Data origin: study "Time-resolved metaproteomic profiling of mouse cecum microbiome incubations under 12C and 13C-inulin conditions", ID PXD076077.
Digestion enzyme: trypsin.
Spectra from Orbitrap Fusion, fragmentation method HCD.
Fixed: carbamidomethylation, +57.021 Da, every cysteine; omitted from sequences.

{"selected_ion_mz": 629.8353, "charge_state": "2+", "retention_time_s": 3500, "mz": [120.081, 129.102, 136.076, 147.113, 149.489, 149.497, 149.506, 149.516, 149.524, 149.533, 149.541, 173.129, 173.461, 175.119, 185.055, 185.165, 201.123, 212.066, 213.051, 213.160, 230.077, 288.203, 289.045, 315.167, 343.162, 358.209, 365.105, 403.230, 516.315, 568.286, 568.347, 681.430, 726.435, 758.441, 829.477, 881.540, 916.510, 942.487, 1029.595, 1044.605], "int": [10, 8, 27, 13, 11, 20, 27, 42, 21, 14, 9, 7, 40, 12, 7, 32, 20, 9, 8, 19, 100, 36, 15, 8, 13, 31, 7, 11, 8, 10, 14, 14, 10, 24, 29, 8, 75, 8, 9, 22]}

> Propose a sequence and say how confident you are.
{"DNISAEIIDLR": "99%"}

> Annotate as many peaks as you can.
y1: 175.119
y2: 288.203
y3: 403.230
y4: 516.315
y6: 758.441
y7: 829.477
y8: 916.510
y9: 1029.595
b2: 230.077
b3: 343.162
b2-H2O: 212.066
b2-NH3: 213.051
a3: 315.167
int. IS-CO: 173.129
int. IS: 201.123

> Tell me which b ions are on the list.
b2 and b3.

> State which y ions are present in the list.
y1, y2, y3, y4, y6, y7, y8 and y9.